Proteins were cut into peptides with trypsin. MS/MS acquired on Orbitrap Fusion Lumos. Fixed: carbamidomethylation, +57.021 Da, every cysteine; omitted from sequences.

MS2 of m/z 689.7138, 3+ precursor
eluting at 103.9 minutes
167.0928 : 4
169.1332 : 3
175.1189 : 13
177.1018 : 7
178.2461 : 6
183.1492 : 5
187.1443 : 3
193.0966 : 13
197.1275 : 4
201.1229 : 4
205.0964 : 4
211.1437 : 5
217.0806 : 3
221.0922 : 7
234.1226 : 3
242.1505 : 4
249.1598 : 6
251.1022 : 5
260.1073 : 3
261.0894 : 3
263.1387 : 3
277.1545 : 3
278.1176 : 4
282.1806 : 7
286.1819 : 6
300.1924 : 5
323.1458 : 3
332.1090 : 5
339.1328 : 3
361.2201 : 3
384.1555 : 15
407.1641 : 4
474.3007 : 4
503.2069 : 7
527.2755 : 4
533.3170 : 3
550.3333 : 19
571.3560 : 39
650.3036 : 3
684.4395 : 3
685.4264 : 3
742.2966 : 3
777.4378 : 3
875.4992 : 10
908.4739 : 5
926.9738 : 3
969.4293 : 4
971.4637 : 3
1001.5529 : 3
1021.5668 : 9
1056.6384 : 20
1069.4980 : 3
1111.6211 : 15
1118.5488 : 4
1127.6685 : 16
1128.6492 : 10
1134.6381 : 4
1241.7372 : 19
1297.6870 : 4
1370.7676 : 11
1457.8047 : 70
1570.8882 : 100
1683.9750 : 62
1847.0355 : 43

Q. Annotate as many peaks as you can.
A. 175.1189 (y1) | 550.3333 (y4) | 875.4992 (y7) | 1128.6492 (y9) | 1241.7372 (y10) | 1370.7676 (y11) | 1457.8047 (y12) | 1570.8882 (y13) | 1683.9750 (y14) | 1847.0355 (y15) | 221.0922 (b2) | 384.1555 (b3) | 1111.6211 (y9-NH3) | 777.4378 (y13-NH3^2) | 193.0966 (a2) | 183.1492 (internal LP-CO) | 201.1229 (internal IS) | 211.1437 (internal LP) | 217.0806 (internal SE) | 249.1598 (internal YL-CO) | 263.1387 (internal YV) | 277.1545 (internal YL)

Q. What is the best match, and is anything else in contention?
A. GYYLISELPRPIDIYVR
Confidence: confident

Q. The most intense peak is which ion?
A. m/z 1570.8882 is labelled y13, which refers to the last 13 residues (ISELPRPIDIYVR), charge 1+.

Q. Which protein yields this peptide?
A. PLAT domain-containing protein (g.19233, A0A1B6GEY0, Cuerna arida), residues 1000 to 1016.

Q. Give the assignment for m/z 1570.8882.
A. The signal at m/z 1570.8882 corresponds to y13, namely the last 13 residues (ISELPRPIDIYVR), charge 1+.